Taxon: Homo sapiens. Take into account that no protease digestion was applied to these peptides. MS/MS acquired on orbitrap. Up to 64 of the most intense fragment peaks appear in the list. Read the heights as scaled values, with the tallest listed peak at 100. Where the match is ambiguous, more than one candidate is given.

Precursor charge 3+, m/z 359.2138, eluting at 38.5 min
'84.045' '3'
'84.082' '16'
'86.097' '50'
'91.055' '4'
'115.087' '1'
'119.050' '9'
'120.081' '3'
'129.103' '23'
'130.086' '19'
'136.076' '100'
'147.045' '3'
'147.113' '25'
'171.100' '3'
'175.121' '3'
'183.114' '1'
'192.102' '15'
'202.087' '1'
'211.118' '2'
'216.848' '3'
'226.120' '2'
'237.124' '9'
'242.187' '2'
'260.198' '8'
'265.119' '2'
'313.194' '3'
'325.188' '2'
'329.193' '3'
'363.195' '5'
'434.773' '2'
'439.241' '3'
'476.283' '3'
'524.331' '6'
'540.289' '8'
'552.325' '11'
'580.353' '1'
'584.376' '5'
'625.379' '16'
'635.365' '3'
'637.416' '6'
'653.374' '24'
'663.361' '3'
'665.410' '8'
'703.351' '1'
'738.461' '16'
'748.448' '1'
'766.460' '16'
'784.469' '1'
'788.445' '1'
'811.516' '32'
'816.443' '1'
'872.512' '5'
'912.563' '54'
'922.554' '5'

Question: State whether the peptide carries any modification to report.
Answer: No, none to report.

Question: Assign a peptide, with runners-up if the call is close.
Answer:
* YTARPGGILK	confident, 99%

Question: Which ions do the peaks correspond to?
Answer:
ion	m/z
imm. Y	136.076
y9	912.563
imm. L/I	86.097
y8	811.516
y1	147.113
y1-18	129.103
y1-17	130.086
imm. K-17	84.082
a2	237.124
y2	260.198
y6	584.376
int. TAR	329.193
y2-18	242.187
b2	265.119
int. PGGI	325.188
b8	816.443
b7	703.351
a8	788.445

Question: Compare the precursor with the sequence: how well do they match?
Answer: The deviation from the calculated m/z of 359.2135 is +0.9 ppm.